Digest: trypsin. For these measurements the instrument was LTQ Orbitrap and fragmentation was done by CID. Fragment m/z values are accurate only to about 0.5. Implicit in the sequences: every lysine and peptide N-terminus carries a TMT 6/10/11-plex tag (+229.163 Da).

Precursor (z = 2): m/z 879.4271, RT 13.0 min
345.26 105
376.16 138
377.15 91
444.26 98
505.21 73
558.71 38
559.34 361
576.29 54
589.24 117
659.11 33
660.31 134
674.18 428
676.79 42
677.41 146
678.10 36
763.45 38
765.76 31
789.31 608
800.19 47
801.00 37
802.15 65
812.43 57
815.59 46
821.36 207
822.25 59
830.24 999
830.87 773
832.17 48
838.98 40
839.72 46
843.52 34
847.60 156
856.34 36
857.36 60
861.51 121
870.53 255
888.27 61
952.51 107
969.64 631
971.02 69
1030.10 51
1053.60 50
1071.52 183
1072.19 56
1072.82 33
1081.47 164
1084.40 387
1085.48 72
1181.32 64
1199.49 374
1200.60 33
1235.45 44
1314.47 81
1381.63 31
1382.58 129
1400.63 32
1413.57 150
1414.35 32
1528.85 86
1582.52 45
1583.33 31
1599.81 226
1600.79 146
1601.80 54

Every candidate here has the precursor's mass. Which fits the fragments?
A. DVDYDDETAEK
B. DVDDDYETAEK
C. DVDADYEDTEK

B, i.e. DVDDDYETAEK.

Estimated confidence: 0.99
Interpreted peaks:
- 969.64: y6
- 789.31: b5
- 674.18: b4
- 1084.40: y7
- 1199.49: y8
- 559.34: b3
- 870.53: parent-H2O 2+
- 1081.47: b7
- 1413.57: y10
- 677.41: y4
- 376.16: y1
- 660.31: y4-NH3
- 1382.58: b10
- 952.51: b6 or y6-NH3
- 345.26: b1
- 444.26: b2
- 1314.47: y9
- 505.21: y2
- 1085.48: y7 isotope
- 576.29: y3
- 1235.45: b9-H2O
- 1200.60: y8 isotope